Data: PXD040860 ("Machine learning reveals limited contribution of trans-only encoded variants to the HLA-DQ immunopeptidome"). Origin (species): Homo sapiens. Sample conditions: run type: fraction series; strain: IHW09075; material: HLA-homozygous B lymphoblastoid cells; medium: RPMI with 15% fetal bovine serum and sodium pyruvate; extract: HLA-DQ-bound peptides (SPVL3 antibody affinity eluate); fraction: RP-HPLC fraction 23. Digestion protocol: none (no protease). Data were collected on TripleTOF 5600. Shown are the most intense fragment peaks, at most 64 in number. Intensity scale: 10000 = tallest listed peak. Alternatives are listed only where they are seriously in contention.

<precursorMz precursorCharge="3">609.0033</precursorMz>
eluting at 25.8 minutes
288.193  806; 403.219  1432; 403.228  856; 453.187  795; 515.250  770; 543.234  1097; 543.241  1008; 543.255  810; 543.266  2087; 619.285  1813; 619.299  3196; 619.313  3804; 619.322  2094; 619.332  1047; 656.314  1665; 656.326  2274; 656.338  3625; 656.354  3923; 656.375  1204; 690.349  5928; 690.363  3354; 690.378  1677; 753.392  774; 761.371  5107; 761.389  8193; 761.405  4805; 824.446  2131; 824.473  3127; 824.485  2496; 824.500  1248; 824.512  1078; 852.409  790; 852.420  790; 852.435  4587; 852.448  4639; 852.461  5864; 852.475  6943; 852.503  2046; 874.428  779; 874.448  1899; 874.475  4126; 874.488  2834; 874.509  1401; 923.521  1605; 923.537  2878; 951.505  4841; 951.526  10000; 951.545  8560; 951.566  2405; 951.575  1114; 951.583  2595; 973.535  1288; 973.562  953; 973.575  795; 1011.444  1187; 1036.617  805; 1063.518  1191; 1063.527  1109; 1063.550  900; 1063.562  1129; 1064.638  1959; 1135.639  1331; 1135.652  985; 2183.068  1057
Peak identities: y3 at 403.228, y4-NH3 at 515.250, b4 at 543.255, y5 at 619.299, b5 at 656.338, y6 at 690.349, b6 at 753.392, y7 at 761.371, a7 at 824.473, b7 at 852.461, y8 at 874.475, a8 at 923.537, b8 at 951.526, y9 at 973.535, a9 at 1036.617, b9 at 1064.638, b10 at 1135.652
Call: RQEEIPVVIAASEDRL, high, 99%
Monoisotopic mass: 1823.9741 Da; Intensity explained: 33%; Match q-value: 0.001; Protein's organism: Homo sapiens; Order not shown by the fragments: R1-E4, S12-E13, D14-L16